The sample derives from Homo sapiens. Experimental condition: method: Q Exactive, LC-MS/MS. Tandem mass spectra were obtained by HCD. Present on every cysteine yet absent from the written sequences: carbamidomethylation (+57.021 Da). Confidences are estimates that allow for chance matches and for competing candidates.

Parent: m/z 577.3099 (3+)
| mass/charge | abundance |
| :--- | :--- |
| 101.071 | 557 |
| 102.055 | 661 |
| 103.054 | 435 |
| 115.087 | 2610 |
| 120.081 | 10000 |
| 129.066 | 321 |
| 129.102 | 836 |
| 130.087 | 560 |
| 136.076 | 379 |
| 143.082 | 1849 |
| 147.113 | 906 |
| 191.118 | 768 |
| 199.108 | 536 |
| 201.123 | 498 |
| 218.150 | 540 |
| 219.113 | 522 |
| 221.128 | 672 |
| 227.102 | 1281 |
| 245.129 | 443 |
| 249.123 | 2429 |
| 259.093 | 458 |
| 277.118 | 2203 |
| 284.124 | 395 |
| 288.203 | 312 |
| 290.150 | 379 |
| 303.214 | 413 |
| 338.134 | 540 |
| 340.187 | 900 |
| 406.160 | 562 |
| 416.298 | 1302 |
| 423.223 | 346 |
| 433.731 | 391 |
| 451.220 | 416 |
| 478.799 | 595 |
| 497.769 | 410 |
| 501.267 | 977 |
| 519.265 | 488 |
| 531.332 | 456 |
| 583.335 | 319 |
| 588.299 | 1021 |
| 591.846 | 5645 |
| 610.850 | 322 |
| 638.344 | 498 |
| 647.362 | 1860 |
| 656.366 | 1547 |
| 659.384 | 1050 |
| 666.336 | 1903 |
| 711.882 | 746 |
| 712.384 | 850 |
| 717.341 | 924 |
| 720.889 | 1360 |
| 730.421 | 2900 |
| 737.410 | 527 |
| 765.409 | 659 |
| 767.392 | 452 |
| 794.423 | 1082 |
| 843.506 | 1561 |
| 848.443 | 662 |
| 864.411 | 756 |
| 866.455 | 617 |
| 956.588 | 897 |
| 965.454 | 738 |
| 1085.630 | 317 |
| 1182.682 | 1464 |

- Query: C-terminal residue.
  K (lysine).

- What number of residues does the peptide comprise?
  Peptide length = 15 residues.

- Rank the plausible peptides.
  1. AAFEEPELLAQDIRK - firm

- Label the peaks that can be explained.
  Imm-F: 120.081
y10²⁺: 591.846
y6: 730.421
a2: 115.087
FE-CO internal: 249.123
FE internal: 277.118
y11-H2O²⁺: 647.362
b2: 143.082
y7: 843.506
y11²⁺: 656.366
y10: 1182.682
y12²⁺: 720.889
y3: 416.298
EP internal: 227.102
y13²⁺: 794.423
y5: 659.384
y1: 147.113
PEL internal: 340.187
y8: 956.588
y12-H2O²⁺ iso1: 712.384
y1-H2O: 129.102
AF-CO internal: 191.118
y12-H2O²⁺: 711.882
Imm-E: 102.055
y8²⁺: 478.799
FEE internal: 406.160
y1-NH3: 130.087
Imm-Q: 101.071
EP-CO internal: 199.108
AF internal: 219.113
EE internal: 259.093
y2: 303.214
b3: 290.150
y10-NH3²⁺: 583.335
y9: 1085.630